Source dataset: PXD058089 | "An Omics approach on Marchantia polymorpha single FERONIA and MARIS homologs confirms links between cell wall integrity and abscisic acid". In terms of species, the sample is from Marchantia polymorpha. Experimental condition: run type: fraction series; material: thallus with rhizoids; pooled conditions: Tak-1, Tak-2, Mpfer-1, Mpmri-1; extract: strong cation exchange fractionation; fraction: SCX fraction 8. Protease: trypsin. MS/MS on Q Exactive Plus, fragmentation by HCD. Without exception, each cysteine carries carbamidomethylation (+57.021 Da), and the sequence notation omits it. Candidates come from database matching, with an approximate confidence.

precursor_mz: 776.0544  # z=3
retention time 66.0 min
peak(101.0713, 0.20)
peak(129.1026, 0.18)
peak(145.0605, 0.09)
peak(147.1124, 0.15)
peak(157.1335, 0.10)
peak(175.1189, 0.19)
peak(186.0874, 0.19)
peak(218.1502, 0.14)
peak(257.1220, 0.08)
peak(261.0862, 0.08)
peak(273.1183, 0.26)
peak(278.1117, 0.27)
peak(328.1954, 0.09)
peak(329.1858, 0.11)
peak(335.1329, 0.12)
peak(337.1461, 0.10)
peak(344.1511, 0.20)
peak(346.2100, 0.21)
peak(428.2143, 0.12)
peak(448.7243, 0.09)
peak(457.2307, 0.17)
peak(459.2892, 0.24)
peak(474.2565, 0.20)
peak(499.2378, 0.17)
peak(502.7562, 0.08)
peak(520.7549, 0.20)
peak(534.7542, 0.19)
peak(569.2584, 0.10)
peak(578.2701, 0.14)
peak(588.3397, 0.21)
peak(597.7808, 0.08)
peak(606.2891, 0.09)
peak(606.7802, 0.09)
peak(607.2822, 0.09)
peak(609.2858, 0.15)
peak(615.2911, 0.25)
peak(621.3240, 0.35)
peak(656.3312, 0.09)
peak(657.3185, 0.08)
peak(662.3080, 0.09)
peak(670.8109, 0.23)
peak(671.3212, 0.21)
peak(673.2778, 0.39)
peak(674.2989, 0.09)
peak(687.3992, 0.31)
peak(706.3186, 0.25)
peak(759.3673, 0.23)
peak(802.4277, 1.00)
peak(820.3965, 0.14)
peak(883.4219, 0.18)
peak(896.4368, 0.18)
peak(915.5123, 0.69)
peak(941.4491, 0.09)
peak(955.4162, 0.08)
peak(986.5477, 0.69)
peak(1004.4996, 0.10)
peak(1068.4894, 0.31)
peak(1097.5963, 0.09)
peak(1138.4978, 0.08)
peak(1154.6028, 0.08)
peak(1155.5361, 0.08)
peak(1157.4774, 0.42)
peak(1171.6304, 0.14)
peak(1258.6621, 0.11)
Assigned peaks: 101.0713 -> immonium Q, 129.1026 -> y1-H2O, 145.0605 -> internal SG, 147.1124 -> y1, 186.0874 -> internal GQ, 218.1502 -> y2, 273.1183 -> b4²⁺, 329.1858 -> y3-NH3, 337.1461 -> b5²⁺, 346.2100 -> y3, 428.2143 -> internal QAID, 457.2307 -> internal IDVE, 459.2892 -> y4, 499.2378 -> b9²⁺, 534.7542 -> b10²⁺, 569.2584 -> b11-H2O²⁺, 578.2701 -> b11²⁺, 588.3397 -> y5, 597.7808 -> b12-H2O²⁺, 606.7802 -> b12²⁺, 607.2822 -> b12²⁺ isotope, 609.2858 -> b5-CH4SO, 621.3240 -> y12-NH3²⁺, 670.8109 -> b13²⁺, 673.2778 -> b5, 687.3992 -> y6, 706.3186 -> b14²⁺, 802.4277 -> y7, 820.3965 -> b16²⁺, 883.4219 -> b7, 915.5123 -> y8, 986.5477 -> y9, 1004.4996 -> b10-CH4SO, 1068.4894 -> b10, 1097.5963 -> y10-NH3, 1138.4978 -> b11-NH3, 1154.6028 -> y11-NH3, 1155.5361 -> b11, 1171.6304 -> y11, 1258.6621 -> y12
Assignment: IM(+15.99)M(+15.99)HQPLGGASGQAIDVEIQAK
Confidence: firm
Mods: oxidation on M2 and oxidation on M3
Molecular formula: C98H164N28O33S2
Theoretical neutral mass: 2325.1457 Da
Precursor mass error: -1.9 ppm
Matched intensity: 70%
Backbone bonds with an ion: 16 of 21
Taxon: Marchantia polymorpha